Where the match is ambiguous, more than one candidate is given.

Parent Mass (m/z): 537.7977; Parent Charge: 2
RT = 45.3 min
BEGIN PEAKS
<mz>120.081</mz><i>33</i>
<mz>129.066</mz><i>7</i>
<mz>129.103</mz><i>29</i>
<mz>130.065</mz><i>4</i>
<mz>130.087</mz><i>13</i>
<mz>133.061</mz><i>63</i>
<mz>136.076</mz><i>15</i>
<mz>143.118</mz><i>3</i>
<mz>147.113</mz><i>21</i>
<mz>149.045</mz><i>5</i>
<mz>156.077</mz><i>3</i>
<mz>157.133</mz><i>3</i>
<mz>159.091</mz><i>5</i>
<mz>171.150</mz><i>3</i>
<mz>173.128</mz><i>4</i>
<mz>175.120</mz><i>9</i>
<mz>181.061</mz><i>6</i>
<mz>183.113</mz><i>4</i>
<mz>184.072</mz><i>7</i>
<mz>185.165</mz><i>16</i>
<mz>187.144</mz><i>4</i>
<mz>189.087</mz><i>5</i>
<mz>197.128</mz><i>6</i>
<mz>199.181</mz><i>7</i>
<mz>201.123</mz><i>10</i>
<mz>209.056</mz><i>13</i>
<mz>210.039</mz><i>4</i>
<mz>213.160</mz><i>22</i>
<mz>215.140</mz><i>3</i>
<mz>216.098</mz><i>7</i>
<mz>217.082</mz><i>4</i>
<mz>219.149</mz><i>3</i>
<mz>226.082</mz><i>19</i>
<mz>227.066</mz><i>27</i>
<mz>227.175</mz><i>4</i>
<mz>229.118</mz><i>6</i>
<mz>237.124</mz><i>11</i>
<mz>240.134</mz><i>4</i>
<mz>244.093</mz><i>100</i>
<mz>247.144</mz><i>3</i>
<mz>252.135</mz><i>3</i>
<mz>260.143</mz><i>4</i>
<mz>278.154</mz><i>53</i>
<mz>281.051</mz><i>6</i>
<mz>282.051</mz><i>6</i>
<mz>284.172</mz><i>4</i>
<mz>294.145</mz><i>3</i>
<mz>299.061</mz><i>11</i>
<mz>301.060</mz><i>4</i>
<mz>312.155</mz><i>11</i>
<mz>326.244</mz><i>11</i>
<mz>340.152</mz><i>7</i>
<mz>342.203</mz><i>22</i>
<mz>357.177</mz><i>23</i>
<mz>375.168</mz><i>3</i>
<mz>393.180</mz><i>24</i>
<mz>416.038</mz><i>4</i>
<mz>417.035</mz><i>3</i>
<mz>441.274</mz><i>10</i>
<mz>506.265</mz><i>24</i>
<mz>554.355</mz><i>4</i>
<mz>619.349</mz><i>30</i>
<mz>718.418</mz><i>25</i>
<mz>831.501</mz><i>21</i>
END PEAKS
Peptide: DQLVILDMK
How sure: near certain, 99%
Alternative assignments: -
Modifications: none | Chemical formula: C47H83N11O15S | Error: +1.6 ppm | Matched intensity: 65% | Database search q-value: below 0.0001 | Taxon: Mus musculus | Measured neutral mass: 1073.581 Da | Specificity: one end was not made by the enzyme | Order not fixed by the main ion series: D1-Q2
Matched peaks: 129.10: y1-18 | 130.09: y1-17 | 147.11: y1 | 185.17: int. LV-28 | 199.18: int. IL-28 | 201.12: int. LD-28 | 213.16: int. LV | 216.10: a2 | 226.08: b2-18 | 227.07: b2-17 | 227.18: int. IL | 229.12: int. LD | 244.09: b2 | 260.14: y2-18 | 278.15: y2 | 326.24: int. LVI | 340.15: b3-17 | 342.20: int. ILD | 357.18: b3 | 375.17: y3-18 | 393.18: y3 | 441.27: int. VILD | 506.27: y4 | 619.35: y5 | 718.42: y6 | 831.50: y7

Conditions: Organism: Mus musculus. The sample: material: kidney mitochondrial membranes; genotype: wild type; health: healthy; time: age 4-5 weeks. The peptides result from digestion with trypsin. Mass spectrometer Q Exactive HF, fragmentation HCD.